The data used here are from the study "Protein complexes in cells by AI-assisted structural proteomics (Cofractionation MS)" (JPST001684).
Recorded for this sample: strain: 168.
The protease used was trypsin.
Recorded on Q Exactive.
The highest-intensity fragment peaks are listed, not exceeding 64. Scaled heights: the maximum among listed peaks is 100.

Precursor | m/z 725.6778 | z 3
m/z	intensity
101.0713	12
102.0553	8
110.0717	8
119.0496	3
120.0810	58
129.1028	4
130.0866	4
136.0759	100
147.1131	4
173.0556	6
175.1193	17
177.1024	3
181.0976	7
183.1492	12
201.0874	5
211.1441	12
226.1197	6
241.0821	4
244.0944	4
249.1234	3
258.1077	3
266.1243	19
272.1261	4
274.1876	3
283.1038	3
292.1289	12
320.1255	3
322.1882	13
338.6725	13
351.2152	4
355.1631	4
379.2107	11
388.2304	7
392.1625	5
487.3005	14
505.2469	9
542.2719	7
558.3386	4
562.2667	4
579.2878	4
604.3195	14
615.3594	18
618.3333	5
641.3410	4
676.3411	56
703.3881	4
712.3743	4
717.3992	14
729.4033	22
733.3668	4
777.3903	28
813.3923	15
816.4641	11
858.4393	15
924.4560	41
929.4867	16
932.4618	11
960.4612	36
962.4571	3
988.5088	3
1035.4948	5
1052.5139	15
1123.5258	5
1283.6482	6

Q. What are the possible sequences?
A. GAHIYVDGFYQFTPQEFR
Estimated confidence: almost certain

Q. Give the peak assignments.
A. [(101.07, "a2"), (102.06, "imm(E)"), (110.07, "imm(H)"), (120.08, "imm(F)"), (136.08, "imm(Y)"), (173.06, "int DG"), (175.12, "y1"), (226.12, "y3 2+"), (249.12, "int FT"), (258.11, "int QE"), (266.12, "b3"), (272.13, "int VDG"), (292.13, "int YQ"), (320.13, "int DGF"), (322.19, "y2"), (338.67, "y5 2+"), (351.22, "a4"), (355.16, "int PQE"), (379.21, "b4"), (542.27, "b5"), (562.27, "b10 2+"), (579.29, "y4"), (641.34, "b6"), (676.34, "y5"), (777.39, "y6"), (813.39, "b8"), (924.46, "y7"), (932.46, "a9"), (960.46, "b9"), (1035.49, "y8-NH3"), (1052.51, "y8"), (1123.53, "b10")]

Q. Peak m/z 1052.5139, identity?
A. At m/z 1052.5139 the ion is y8, which denotes the last 8 residues (QFTPQEFR), charge 1+.